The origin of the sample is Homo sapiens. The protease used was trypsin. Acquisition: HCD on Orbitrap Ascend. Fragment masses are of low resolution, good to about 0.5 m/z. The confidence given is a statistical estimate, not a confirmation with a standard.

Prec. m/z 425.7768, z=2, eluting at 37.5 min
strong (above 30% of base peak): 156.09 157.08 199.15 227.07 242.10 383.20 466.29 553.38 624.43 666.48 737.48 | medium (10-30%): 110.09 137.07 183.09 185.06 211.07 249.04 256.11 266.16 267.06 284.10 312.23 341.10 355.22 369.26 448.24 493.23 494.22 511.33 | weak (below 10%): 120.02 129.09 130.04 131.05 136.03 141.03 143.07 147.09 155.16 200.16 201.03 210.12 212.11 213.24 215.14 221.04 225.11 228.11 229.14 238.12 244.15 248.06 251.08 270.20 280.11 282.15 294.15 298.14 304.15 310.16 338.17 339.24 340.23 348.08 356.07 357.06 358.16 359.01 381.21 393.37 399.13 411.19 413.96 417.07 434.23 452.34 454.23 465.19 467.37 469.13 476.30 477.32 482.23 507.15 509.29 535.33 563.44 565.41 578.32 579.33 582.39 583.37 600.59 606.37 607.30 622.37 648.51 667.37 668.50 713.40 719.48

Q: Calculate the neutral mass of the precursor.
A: Take the m/z, subtract 1.00728, multiply what remains by 2, and you get 849.539 Da.

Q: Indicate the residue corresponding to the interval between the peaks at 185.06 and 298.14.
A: Gap: 113.08 | Match: leucine or isoleucine (L/I) | Residue mass: 113.08

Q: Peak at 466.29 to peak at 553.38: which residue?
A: The spacing comes out at 87.09. That corresponds to serine (S), residue mass 87.03.

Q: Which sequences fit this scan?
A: IALSPITK[+8.0142] - 99%

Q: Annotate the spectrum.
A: 155.16 -> y1, 256.11 -> y2, 369.26 -> y3, 466.29 -> y4, 553.38 -> y5, 666.48 -> y6, 737.48 -> y7, 185.06 -> b2, 298.14 -> b3, 482.23 -> b5, 137.07 -> y1-H2O, 238.12 -> y2-H2O, 535.33 -> y5-H2O, 719.48 -> y7-H2O, 280.11 -> b3-H2O, 270.20 -> a3, 467.37 -> y4 13C, 667.37 -> y6 13C

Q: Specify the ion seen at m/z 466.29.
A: The ion at m/z 466.29 is y4, corresponding to the last 4 residues (PITK), charge 1+.

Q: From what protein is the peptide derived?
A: Nuclear pore complex protein Nup133 (NUP133, Q8WUM0), residues 128 to 135.

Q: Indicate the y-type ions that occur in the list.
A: y1, y2, y3, y4, y5, y6 and y7.